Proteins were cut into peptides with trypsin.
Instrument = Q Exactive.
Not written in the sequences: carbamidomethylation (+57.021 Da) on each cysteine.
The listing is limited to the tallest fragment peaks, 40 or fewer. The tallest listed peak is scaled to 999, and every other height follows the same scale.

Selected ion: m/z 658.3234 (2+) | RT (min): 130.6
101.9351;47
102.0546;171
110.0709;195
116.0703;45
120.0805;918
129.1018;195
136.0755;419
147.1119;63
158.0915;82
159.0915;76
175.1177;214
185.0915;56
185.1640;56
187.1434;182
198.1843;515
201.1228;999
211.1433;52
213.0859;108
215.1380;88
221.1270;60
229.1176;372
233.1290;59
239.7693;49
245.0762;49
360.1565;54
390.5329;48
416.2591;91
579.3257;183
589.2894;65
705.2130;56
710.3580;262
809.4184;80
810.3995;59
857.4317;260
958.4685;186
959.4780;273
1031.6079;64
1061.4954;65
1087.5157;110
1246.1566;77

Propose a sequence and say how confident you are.
DLETFMYQLR
Assignment confidence: very high, 99%
Other possibilities: -

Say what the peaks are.
immonium E at 102.05; immonium F at 120.08; immonium Y at 136.08; y1-NH3 at 158.09; y1 at 175.12; a2 at 201.12; b2 at 229.12; y3 at 416.26; y4 at 579.33; y5 at 710.36; y6 at 857.43; y7 at 958.47; y8 at 1087.52

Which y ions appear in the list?
y1, y3, y4, y5, y6, y7 and y8.

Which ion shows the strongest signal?
Peak m/z 201.1228 -> a2: the first 2 residues (DL), charge 1+, minus CO.

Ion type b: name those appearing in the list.
b2.